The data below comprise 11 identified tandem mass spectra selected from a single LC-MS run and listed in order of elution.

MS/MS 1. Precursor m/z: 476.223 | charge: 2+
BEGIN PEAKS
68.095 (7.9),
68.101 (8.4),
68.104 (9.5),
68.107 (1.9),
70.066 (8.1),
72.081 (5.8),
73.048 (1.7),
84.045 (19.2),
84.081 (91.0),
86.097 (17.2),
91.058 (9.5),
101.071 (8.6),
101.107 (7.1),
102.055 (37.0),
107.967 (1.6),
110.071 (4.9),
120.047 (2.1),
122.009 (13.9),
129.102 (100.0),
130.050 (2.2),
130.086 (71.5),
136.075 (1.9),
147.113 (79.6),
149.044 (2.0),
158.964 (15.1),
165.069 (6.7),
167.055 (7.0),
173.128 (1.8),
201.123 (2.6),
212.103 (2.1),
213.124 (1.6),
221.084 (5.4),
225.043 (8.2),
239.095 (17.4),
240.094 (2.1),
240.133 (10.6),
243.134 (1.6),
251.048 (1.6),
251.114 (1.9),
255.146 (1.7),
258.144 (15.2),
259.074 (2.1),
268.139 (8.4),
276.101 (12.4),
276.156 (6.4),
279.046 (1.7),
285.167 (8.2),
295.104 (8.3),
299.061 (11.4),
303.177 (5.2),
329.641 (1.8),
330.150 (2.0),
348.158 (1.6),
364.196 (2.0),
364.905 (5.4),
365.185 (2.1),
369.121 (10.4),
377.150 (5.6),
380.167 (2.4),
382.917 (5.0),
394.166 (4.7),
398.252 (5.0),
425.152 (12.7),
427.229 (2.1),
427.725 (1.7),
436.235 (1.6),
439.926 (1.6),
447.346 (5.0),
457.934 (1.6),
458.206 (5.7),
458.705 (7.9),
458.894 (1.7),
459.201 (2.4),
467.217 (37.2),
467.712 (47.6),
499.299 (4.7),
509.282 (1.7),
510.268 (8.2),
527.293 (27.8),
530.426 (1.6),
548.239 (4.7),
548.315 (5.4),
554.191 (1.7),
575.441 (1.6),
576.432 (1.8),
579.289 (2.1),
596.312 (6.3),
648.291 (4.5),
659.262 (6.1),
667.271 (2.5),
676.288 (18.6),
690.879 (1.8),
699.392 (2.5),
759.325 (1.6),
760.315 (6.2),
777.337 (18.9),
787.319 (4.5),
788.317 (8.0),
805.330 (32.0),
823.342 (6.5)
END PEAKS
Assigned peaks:
147.11  y1+
276.16  y2+
425.15  y3+
554.19  y4+
667.27  y5+
285.17  b2+
398.25  b3+
527.29  b4+
676.29  b5+
805.33  b6+
129.10  y1-H2O+
130.09  y1-NH3+
258.14  y2-H2O+
268.14  b2-NH3+
509.28  b4-H2O+
510.27  b4-NH3+
255.15  b4-H2O++
659.26  b5-NH3+
329.64  b5-H2O++
787.32  b6-H2O+
394.17  b6-H2O++
101.07  a1+
499.30  a4+
648.29  a5+
777.34  a6+
467.22  precursor-H2O++
467.71  precursor-NH3++
243.13  LE internal
279.05  EC[+45.9877] internal
84.05  immonium E-H2O
84.08  immonium K-NH3
86.10  immonium L/I
101.11  immonium K
102.06  immonium E
Best hit: QRLEC[+45.9877]EK
How sure: 90%
Other contenders: -
Precursor neutral mass: 950.431 Da

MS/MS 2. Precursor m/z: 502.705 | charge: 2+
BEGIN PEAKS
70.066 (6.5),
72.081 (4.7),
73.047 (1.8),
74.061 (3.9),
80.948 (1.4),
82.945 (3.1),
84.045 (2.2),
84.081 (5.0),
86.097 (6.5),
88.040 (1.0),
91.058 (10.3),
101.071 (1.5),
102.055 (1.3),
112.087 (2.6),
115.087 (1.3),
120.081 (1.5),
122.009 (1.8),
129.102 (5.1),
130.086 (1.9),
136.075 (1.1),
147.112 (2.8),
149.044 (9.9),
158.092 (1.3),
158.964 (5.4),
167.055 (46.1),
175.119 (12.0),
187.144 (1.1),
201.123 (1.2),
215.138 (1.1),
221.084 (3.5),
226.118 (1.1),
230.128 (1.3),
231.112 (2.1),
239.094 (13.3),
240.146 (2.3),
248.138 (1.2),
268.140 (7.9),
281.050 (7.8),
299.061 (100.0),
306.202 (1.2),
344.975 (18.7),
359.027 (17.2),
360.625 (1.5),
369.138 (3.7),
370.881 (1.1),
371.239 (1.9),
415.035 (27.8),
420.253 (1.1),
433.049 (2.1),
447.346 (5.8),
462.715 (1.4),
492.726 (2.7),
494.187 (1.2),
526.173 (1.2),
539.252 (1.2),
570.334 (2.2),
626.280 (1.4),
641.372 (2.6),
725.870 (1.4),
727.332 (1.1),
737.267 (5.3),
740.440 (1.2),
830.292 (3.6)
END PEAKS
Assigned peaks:
175.12  y1+
526.17  y4+
737.27  y6+
369.14  y6++
268.14  b2+
830.29  b7+
158.09  y1-NH3+
360.63  y6-NH3++
84.05  a1+
240.15  a2+
494.19  precursor-NH3++
70.07  immonium P
88.04  immonium D
101.07  immonium Q
112.09  immonium R-NH3
Best hit: [-17.0265]-QRPNSC[+45.9877]DR
How sure: 90%
Other contenders: -
Precursor neutral mass: 1003.395 Da
Probably co-isolated: GRKPTVEVAAQPVR (3+, m/z 503.30): y3+ 371.24, y5+ 570.33, y6+ 641.37, y7+ 740.44

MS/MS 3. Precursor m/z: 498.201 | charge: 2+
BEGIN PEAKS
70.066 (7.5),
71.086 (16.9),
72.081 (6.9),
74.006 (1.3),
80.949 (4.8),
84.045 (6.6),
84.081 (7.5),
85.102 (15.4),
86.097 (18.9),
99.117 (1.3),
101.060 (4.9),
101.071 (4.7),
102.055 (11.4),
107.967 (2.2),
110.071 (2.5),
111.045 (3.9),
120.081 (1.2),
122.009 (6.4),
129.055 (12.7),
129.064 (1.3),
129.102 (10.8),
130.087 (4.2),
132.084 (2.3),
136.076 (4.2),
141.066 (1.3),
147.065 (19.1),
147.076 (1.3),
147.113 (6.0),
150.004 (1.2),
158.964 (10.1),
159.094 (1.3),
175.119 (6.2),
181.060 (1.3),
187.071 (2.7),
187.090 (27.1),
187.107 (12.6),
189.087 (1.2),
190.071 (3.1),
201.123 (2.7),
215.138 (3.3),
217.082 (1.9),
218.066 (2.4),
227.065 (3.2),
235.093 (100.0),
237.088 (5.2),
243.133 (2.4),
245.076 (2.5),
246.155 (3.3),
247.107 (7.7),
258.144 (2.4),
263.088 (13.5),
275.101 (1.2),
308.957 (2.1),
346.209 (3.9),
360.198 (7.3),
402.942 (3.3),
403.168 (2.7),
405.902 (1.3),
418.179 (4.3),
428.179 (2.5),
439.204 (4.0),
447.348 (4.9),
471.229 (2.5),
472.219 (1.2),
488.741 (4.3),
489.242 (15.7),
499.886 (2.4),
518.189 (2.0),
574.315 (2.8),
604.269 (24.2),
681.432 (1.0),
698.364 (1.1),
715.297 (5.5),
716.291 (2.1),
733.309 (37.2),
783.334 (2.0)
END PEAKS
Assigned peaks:
175.12  y1+
246.16  y2+
360.20  y3+
489.24  y4+
604.27  y5+
733.31  y6+
263.09  b2+
471.23  y4-H2O+
472.22  y4-NH3+
715.30  y6-H2O+
716.29  y6-NH3+
245.08  b2-H2O+
122.01  a1+
235.09  a2+
215.14  LE-CO internal
243.13  LE internal
84.05  immonium E-H2O
86.10  immonium L/I
102.06  immonium E
Best hit: C[+45.9877]LEDENAR
How sure: 90%
Other contenders: -
Precursor neutral mass: 994.387 Da

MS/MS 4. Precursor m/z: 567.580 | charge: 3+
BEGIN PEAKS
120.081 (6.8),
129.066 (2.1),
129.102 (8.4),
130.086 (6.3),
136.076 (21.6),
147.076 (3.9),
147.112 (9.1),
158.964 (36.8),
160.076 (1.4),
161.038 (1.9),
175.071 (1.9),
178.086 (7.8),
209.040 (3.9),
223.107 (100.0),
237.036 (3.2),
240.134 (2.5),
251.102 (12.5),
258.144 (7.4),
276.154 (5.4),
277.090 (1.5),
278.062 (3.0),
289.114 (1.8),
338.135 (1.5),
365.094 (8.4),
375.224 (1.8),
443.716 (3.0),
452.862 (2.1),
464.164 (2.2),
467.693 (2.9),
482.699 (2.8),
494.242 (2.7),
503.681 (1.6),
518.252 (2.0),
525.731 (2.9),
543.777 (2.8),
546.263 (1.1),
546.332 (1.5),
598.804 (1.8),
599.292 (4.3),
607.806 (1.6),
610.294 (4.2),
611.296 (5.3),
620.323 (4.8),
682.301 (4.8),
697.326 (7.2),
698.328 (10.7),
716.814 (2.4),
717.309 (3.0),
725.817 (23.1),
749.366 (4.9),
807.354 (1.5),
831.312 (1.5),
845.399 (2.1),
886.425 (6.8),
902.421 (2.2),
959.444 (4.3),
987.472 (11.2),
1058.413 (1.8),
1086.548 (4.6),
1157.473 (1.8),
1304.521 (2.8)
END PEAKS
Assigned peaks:
147.11  y1+
276.15  y2+
375.22  y3+
620.32  y6+
749.37  y7+
886.43  y8+
443.72  y8++
987.47  y9+
494.24  y9++
1086.55  y10+
543.78  y10++
607.81  y11++
682.30  y12++
725.82  y13++
807.35  y14++
251.10  b2+
338.14  b3+
129.10  y1-H2O+
130.09  y1-NH3+
258.14  y2-H2O+
598.80  y11-H2O++
599.29  y11-NH3++
716.81  y13-H2O++
717.31  y13-NH3++
223.11  a2+
209.04  SC[+45.9877]-CO internal
237.04  SC[+45.9877] internal
278.06  C[+45.9877]Q internal
365.09  SC[+45.9877]Q internal
464.16  SC[+45.9877]QV internal
136.08  immonium Y
Best hit: SYSC[+45.9877]QVTHEGSTVEK
How sure: 90%
Other contenders: -
Precursor neutral mass: 1699.718 Da

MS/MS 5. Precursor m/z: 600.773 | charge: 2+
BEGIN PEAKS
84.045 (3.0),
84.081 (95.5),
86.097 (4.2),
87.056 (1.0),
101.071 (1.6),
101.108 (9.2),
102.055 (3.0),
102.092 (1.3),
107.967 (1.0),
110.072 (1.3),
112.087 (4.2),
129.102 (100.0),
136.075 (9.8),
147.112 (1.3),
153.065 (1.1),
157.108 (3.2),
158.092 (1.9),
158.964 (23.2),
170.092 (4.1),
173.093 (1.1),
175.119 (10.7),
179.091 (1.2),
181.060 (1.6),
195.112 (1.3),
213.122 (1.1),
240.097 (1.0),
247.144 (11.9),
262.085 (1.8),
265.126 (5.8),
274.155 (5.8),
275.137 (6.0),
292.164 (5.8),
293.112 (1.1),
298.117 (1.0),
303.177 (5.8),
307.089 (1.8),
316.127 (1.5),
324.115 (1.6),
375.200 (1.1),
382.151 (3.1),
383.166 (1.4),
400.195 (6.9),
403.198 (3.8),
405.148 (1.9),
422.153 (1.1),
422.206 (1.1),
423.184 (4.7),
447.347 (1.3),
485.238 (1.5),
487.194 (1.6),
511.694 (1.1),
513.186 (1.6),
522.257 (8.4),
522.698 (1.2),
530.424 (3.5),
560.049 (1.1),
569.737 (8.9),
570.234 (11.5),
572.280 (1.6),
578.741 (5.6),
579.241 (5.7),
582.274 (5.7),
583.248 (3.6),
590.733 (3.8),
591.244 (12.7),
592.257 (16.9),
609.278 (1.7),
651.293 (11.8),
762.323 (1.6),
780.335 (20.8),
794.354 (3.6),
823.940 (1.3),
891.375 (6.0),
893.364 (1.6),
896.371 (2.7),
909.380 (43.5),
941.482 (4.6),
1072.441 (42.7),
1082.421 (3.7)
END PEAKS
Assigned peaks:
175.12  y1+
324.12  y2+
423.18  y3+
522.26  y4+
651.29  y5+
780.34  y6+
909.38  y7+
1072.44  y8+
292.16  b2+
157.11  y1-H2O+
158.09  y1-NH3+
307.09  y2-NH3+
762.32  y6-H2O+
891.38  y7-H2O+
274.16  b2-H2O+
275.14  b2-NH3+
403.20  b3-H2O+
101.11  a1+
592.26  precursor-NH3++
422.15  YEE internal
84.05  immonium E-H2O
84.08  immonium K-NH3
102.06  immonium E
112.09  immonium R-NH3
136.08  immonium Y
Best hit: KYEEEVVC[+45.9877]R
How sure: 90%
Other contenders: -
Precursor neutral mass: 1199.531 Da

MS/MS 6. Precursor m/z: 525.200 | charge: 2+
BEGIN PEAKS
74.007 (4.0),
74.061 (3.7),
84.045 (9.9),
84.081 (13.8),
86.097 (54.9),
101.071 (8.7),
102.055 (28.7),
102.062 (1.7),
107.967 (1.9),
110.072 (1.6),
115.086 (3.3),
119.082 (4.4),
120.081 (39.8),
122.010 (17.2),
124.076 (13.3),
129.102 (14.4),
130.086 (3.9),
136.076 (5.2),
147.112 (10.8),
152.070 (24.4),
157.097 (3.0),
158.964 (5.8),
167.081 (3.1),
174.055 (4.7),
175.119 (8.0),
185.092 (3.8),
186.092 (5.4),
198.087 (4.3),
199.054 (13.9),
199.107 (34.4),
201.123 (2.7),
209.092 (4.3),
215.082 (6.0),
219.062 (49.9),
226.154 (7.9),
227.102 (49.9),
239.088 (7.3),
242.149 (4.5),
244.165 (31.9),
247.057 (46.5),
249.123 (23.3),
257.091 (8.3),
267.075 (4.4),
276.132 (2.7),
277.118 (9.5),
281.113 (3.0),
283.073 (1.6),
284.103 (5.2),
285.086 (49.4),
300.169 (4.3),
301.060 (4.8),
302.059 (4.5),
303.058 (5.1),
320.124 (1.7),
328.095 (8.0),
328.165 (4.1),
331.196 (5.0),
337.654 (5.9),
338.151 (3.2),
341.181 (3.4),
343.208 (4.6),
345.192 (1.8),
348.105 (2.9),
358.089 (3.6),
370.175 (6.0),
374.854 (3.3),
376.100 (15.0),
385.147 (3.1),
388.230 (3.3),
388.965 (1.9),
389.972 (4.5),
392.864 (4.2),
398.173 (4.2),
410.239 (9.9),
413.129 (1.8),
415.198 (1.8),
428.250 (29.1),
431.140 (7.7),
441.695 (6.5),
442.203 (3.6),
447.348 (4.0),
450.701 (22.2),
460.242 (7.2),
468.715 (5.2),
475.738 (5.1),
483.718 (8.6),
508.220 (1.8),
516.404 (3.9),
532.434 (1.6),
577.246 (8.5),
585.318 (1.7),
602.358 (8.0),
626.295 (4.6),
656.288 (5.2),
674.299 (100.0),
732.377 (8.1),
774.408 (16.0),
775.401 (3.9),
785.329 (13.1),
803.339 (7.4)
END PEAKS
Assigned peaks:
147.11  y1+
244.17  y2+
331.20  y3+
428.25  y4+
577.25  y5+
674.30  y6+
337.65  y6++
803.34  y7+
450.70  y8++
247.06  b2+
376.10  b3+
129.10  y1-H2O+
130.09  y1-NH3+
226.15  y2-H2O+
410.24  y4-H2O+
656.29  y6-H2O+
785.33  y7-H2O+
441.70  y8-H2O++
358.09  b3-H2O+
122.01  a1+
219.06  a2+
348.11  a3+
431.14  PC[+45.9877]PS internal
84.05  immonium E-H2O
84.08  immonium K-NH3
102.06  immonium E
Best hit: C[+45.9877]PEPC[+45.9877]PSPK
How sure: 90%
Other contenders: -
Precursor neutral mass: 1048.385 Da

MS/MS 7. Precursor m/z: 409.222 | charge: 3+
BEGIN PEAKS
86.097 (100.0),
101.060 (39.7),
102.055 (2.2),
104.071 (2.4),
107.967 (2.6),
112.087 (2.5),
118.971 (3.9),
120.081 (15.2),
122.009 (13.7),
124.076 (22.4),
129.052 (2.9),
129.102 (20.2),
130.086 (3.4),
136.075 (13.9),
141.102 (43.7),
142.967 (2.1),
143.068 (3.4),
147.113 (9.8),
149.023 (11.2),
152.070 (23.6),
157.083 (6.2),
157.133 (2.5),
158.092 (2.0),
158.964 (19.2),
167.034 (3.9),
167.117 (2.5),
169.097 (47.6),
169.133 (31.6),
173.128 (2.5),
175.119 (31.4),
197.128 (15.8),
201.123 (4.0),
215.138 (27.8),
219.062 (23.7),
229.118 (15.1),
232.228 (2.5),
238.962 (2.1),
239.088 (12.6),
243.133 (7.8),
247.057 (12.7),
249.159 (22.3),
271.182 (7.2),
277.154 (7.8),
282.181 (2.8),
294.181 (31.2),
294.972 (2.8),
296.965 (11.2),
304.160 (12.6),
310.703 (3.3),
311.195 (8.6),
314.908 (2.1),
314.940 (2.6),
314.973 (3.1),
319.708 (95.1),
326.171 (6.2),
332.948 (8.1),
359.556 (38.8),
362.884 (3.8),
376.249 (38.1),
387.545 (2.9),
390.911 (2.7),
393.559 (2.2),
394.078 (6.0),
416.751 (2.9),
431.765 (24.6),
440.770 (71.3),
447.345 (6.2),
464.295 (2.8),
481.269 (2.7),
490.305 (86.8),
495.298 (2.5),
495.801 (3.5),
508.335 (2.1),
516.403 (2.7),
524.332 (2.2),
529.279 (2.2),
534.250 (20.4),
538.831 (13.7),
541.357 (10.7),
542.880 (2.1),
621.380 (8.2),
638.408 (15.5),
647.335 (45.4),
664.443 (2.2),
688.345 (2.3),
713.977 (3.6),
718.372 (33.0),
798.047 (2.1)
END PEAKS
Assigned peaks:
175.12  y1+
541.36  y4+
271.18  y4++
638.41  y5+
319.71  y5++
376.25  y6++
440.77  y7++
294.18  y7+++
490.31  y8++
538.83  y9++
359.56  y9+++
247.06  b2+
158.09  y1-NH3+
524.33  y4-NH3+
621.38  y5-NH3+
311.20  y5-NH3++
431.77  y7-H2O++
122.01  a1+
219.06  a2+
169.13  PV-CO internal
197.13  PV internal
201.12  VE-CO internal
215.14  EI-CO internal
229.12  VE internal
243.13  EI internal
326.17  PVE internal
464.30  PPIR internal
86.10  immonium L/I
102.06  immonium E
112.09  immonium R-NH3
Best hit: C[+45.9877]PVEIPPIRR
How sure: 90%
Other contenders: -
Precursor neutral mass: 1224.644 Da

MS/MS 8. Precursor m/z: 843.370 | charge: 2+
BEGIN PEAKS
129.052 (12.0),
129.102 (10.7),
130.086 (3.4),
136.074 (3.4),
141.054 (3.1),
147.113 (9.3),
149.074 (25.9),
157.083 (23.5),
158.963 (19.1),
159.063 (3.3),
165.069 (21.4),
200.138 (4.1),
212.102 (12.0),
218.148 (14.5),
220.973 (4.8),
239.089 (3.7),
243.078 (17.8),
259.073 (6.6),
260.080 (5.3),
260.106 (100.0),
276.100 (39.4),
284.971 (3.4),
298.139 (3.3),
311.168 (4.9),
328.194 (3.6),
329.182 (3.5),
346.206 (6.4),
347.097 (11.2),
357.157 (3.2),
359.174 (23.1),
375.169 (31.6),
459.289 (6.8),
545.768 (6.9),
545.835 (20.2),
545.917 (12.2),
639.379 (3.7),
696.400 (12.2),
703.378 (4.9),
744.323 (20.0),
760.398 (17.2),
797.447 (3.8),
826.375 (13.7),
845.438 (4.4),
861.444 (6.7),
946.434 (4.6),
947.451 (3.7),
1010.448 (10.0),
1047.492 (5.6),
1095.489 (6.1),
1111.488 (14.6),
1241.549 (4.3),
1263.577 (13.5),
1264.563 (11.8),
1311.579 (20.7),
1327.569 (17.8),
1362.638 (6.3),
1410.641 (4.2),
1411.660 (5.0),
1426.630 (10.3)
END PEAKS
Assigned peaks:
147.11  y1+
218.15  y2+
346.21  y3+
459.29  y4+
703.38  y6+
760.40  y7+
861.44  y8+
1010.45  y9+
1111.49  y10+
1327.57  y12+
1426.63  y13+
260.11  b2+
359.17  b3+
129.10  y1-H2O+
130.09  y1-NH3+
200.14  y2-H2O+
328.19  y3-H2O+
329.18  y3-NH3+
639.38  y6-CH4SO+
696.40  y7-CH4SO+
797.45  y8-CH4SO+
1047.49  y10-CH4SO+
1362.64  y13-CH4SO+
243.08  b2-NH3+
Best hit: MQVSETC[+45.9877]TGPM[+15.9949]LQAK
How sure: 90%
Other contenders: -
Precursor neutral mass: 1684.725 Da

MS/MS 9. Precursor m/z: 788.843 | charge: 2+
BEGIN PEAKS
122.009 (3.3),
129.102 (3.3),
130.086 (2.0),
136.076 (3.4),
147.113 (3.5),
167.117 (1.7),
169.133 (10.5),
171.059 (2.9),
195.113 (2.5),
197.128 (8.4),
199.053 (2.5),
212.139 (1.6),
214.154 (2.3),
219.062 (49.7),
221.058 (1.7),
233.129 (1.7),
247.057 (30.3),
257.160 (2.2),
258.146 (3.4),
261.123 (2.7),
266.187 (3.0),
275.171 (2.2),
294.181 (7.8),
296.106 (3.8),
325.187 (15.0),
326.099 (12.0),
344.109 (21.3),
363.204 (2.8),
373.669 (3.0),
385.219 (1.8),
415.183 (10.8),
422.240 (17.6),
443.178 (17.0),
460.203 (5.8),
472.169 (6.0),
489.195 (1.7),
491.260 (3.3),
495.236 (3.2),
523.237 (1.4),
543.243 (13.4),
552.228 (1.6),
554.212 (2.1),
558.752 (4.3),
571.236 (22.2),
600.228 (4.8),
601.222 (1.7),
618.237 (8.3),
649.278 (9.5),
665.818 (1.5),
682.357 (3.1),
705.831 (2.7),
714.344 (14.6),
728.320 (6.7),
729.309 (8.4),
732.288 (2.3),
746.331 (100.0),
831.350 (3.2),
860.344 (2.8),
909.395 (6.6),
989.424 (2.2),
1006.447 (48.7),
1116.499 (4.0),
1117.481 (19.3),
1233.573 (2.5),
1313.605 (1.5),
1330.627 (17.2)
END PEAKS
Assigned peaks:
147.11  y1+
275.17  y2+
552.23  y4+
649.28  y5+
746.33  y6+
373.67  y6++
909.40  y7+
1006.45  y8+
1233.57  y10+
1330.63  y11+
665.82  y11++
714.34  y12++
247.06  b2+
344.11  b3+
443.18  b4+
571.24  b5+
831.35  b7+
129.10  y1-H2O+
130.09  y1-NH3+
257.16  y2-H2O+
258.15  y2-NH3+
385.22  y3-H2O+
729.31  y6-NH3+
989.42  y8-NH3+
1117.48  y9-NH3+
1313.61  y11-NH3+
705.83  y12-NH3++
326.10  b3-H2O+
554.21  b5-NH3+
122.01  a1+
219.06  a2+
415.18  a4+
543.24  a5+
167.12  PP-CO internal
169.13  PV-CO internal
195.11  PP internal
197.13  PV internal
233.13  PY-CO internal
261.12  PY internal
294.18  PPV internal
325.19  PVQ internal
422.24  PPVQ internal
472.17  PPC[+45.9877]Q internal
600.23  PPC[+45.9877]QQ internal
682.36  PPVQPY internal
732.29  PYPPC[+45.9877]Q internal
136.08  immonium Y
Best hit: C[+45.9877]PPVQPYPPC[+45.9877]QQK
How sure: 90%
Other contenders: -
Precursor neutral mass: 1575.671 Da

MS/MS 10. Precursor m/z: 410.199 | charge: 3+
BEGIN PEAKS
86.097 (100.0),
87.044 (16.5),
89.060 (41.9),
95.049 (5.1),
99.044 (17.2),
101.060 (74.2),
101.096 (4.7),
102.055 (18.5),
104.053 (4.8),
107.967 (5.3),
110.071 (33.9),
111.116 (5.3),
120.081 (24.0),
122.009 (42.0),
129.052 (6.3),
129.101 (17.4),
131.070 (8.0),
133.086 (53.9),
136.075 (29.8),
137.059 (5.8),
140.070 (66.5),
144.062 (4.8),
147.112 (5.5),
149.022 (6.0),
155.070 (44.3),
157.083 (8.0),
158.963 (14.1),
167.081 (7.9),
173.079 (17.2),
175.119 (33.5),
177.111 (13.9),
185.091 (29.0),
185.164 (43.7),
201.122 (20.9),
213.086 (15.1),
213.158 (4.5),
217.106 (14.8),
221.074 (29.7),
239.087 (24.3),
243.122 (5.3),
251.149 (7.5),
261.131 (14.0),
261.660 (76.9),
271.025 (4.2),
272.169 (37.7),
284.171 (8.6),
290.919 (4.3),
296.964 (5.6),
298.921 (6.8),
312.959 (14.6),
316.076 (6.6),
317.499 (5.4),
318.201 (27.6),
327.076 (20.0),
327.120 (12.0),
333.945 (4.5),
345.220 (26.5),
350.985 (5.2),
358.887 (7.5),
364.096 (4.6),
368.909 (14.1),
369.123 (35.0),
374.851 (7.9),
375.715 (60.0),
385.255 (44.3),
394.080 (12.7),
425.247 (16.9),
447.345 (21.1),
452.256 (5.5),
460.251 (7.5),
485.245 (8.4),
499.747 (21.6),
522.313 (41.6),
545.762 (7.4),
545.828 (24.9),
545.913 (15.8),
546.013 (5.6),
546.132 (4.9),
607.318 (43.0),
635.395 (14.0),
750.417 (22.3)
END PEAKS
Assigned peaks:
175.12  y1+
272.17  y2+
385.26  y3+
522.31  y4+
261.66  y4++
635.40  y5+
318.20  y5++
750.42  y6+
375.72  y6++
425.25  y7++
499.75  y8++
213.09  b2-H2O+
102.06  a1+
364.10  C[+45.9877]VD internal
86.10  immonium L/I
110.07  immonium H
Best hit: ETC[+45.9877]VDLHLPR
How sure: 90%
Other contenders: -
Precursor neutral mass: 1227.575 Da

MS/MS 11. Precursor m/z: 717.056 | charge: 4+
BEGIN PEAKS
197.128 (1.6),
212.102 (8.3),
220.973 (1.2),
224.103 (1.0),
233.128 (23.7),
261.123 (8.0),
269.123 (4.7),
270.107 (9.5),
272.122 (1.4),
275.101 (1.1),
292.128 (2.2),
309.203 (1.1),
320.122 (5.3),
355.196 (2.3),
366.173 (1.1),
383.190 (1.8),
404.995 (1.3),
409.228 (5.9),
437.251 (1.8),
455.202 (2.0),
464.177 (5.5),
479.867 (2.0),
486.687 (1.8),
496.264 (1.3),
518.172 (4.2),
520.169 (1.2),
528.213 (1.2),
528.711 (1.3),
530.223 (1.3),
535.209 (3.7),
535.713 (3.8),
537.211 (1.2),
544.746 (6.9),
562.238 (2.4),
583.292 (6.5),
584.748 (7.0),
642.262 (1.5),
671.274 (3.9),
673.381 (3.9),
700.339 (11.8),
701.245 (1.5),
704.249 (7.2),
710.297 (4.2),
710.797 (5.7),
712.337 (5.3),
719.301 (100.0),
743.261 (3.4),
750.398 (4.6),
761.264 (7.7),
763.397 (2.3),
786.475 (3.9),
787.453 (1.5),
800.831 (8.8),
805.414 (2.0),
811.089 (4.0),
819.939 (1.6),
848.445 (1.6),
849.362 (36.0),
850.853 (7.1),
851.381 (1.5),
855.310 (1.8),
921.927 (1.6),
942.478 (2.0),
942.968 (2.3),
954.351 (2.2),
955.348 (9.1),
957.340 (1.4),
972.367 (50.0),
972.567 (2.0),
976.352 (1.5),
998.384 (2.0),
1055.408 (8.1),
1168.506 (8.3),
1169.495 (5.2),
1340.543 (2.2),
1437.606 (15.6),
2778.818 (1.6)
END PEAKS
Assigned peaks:
409.23  y3+
496.26  y4+
583.29  y5+
712.34  y6+
998.38  y8+
1055.41  y9+
528.21  y9++
584.75  y10++
642.26  y11++
1340.54  y12+
1437.61  y13+
719.30  y13++
479.87  y13+++
800.83  y14++
849.36  y15++
272.12  b3+
518.17  b5+
704.25  b6+
761.26  b7+
972.37  b9+
1168.51  b11+
710.30  y13-H2O++
710.80  y13-NH3++
743.26  b7-H2O+
954.35  b9-H2O+
955.35  b9-NH3+
197.13  PV internal
212.10  PN internal
233.13  PY-CO internal
261.12  PY internal
269.12  GPN internal
270.11  PGD internal
366.17  GPNP internal
383.19  PGDL internal
455.20  WGPN internal
520.17  SPC[+45.9877]W internal
530.22  PYPGD internal
528.71  y9++ isotope
Best hit: SPSPC[+45.9877]WGPNPVPYPGDLGC[+45.9877]HESSPHR
How sure: 90%
Other contenders: -
Precursor neutral mass: 2864.195 Da

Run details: Cleavage enzyme: trypsin. Instrument: Q Exactive (fragmentation by HCD).